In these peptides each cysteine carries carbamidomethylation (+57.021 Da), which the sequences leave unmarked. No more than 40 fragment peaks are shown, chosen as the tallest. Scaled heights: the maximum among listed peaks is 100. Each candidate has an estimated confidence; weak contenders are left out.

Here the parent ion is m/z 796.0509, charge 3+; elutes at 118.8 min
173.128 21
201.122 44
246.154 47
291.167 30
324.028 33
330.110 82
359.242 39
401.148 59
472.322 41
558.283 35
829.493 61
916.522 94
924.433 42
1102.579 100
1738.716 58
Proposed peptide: EM(ox)AAFAQFGSDLDASTQQLLAR
Confidence: 0.90
Mods: oxidation on M2; Calculated monoisotopic mass: 2385.1271 Da; Mass error: +1.6 ppm; Share of listed intensity explained: 66%; Cleavages seen: 6 of 21; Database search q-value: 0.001; Stretches of unproven order: E1-L12, D13-A14, T16-Q18, A21-R22
Assignments:
m/z 1102.579: y10
m/z 916.522: y8
m/z 330.110: b3-18
m/z 829.493: y7
m/z 401.148: b4-18
m/z 246.154: y2
m/z 472.322: y4
m/z 359.242: y3

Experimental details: Proteins were digested with trypsin. Data were collected with HCD fragmentation on Q Exactive.